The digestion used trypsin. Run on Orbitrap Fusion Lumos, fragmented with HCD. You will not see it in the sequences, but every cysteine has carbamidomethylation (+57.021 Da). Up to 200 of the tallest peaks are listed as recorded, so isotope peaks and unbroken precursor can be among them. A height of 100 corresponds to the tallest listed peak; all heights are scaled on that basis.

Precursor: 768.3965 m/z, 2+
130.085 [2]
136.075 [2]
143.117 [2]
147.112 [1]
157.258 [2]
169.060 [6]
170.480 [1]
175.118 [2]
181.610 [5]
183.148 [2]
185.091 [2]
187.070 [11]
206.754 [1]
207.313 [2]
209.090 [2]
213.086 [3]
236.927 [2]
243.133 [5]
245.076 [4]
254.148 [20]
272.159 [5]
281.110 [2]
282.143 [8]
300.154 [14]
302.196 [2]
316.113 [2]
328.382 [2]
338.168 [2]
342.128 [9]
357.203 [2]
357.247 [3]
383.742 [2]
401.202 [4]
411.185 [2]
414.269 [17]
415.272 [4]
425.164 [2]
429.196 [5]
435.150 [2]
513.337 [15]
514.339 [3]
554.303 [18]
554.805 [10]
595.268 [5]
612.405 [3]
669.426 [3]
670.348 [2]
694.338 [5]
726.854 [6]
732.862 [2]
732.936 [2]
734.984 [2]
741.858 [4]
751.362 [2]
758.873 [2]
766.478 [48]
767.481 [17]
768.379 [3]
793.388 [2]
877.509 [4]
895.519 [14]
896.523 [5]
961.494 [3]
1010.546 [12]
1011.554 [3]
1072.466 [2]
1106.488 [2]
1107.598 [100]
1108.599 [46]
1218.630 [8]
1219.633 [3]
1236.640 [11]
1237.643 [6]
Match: EGIEPDQ[Deamidated]PGVVGPIK (very high)
Molecular formula: C68H110N16O24; Mass error: -6.1 ppm; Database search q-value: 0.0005; Order not shown by the fragments: E1-G2, P13-I14
Ion assignments:
mz,ion
147.112,y1
357.247,y3
414.269,y4
513.337,y5
612.405,y6
669.426,y7
766.478,y8
383.742,y8(2+)
895.519,y9
1010.546,y10
1107.598,y11
554.303,y11(2+)
1236.640,y12
187.070,b2
300.154,b3
429.196,b4
130.085,y1-17
1218.630,y12-18
169.060,b2-18
282.143,b3-18
411.185,b4-18
272.159,a3
401.202,a4
185.091,int(PD-28)
213.086,int(PD)
243.133,int(IE)
245.076,int(DQ[Deamidated])
254.148,int(PGV)
342.128,int(EPD)
595.268,int(PDQ[Deamidated]PGV)
415.272,y4 M+1
514.339,y5 M+1
554.805,y11(2+) M+1
767.481,y8 M+1
896.523,y9 M+1
1011.554,y10 M+1
1108.599,y11 M+1
1219.633,y12-18 M+1
1237.643,y12 M+1